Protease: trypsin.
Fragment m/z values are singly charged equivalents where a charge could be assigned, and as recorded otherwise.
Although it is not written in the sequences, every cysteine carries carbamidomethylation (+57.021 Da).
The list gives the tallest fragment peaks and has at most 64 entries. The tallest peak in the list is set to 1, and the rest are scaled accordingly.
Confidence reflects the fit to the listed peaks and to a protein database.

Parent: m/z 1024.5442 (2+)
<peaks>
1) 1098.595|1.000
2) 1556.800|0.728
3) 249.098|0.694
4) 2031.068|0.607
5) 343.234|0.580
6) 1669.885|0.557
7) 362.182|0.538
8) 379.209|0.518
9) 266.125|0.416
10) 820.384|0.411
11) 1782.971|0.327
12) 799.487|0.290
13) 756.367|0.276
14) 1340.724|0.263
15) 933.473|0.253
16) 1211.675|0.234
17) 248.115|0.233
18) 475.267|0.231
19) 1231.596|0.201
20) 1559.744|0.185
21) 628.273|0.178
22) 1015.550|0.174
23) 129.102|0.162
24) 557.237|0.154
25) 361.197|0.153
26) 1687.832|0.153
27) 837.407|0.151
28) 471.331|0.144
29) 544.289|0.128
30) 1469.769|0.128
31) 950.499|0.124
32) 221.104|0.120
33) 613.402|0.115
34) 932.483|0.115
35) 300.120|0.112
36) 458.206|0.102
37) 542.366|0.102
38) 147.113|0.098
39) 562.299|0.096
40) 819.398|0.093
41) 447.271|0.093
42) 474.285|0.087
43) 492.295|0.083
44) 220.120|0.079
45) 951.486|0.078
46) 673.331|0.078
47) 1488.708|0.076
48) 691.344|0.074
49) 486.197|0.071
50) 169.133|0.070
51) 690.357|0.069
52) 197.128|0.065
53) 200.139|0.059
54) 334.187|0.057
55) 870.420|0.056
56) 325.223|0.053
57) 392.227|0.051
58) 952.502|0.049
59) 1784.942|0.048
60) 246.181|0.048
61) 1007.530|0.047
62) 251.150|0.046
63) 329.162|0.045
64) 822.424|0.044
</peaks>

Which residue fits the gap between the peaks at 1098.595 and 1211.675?
Gap of 113.080 observed, consistent with residue mass 113.084 for leucine or isoleucine (L/I).

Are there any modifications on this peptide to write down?
The answer is no.

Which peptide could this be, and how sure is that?
QHLLSEELPSDWAAKPVK
Reliability: firm, 99%

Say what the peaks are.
{"129.10": "y1-H2O", "147.11": "y1", "169.13": "int PV-CO", "197.13": "int PV", "200.14": "int AK", "246.18": "y2", "248.12": "b2-H2O", "249.10": "b2-NH3", "251.15": "int HL", "266.13": "b2", "300.12": "int PSD", "325.22": "y3-H2O", "329.16": "int WAA", "343.23": "y3", "361.20": "b3-H2O", "362.18": "b3-NH3", "379.21": "b3", "471.33": "y4", "474.29": "b4-H2O", "475.27": "b4-NH3", "486.20": "int PSDW", "492.30": "b4", "542.37": "y5", "557.24": "int PSDWA", "562.30": "b5-NH3", "613.40": "y6", "628.27": "int PSDWAA", "690.36": "b6-H2O", "691.34": "b6-NH3", "799.49": "y7", "819.40": "b7-H2O", "820.38": "b7-NH3", "837.41": "b7", "932.48": "b8-H2O", "933.47": "b8-NH3", "950.50": "b8", "951.49": "b17^2+", "1015.55": "parent-H2O^2+", "1098.60": "y10", "1211.68": "y11", "1231.60": "b11-H2O", "1340.72": "y12", "1469.77": "y13", "1488.71": "b13-H2O", "1556.80": "y14", "1559.74": "b14-H2O", "1669.89": "y15", "1687.83": "b15-H2O", "1782.97": "y16"}

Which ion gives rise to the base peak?
That peak, m/z 1098.595, is y10: the last 10 residues (PSDWAAKPVK), charge 1+.